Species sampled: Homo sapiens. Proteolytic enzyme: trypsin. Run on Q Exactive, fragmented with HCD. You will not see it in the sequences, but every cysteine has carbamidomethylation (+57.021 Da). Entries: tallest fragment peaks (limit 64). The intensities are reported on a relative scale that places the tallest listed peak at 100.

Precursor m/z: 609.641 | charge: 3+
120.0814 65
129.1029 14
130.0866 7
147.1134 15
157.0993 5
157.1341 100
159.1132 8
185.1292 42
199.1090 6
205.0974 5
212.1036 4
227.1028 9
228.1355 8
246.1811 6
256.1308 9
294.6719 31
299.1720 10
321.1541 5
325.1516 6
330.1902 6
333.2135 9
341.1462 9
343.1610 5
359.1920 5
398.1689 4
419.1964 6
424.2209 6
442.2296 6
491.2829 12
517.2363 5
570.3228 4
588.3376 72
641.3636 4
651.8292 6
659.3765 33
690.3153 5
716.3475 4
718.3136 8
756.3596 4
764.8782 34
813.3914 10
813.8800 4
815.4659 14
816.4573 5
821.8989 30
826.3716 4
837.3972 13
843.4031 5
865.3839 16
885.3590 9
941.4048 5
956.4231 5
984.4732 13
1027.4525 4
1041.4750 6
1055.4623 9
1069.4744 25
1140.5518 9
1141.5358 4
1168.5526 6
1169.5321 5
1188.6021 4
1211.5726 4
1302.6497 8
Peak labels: none
Ranked matches: no confident match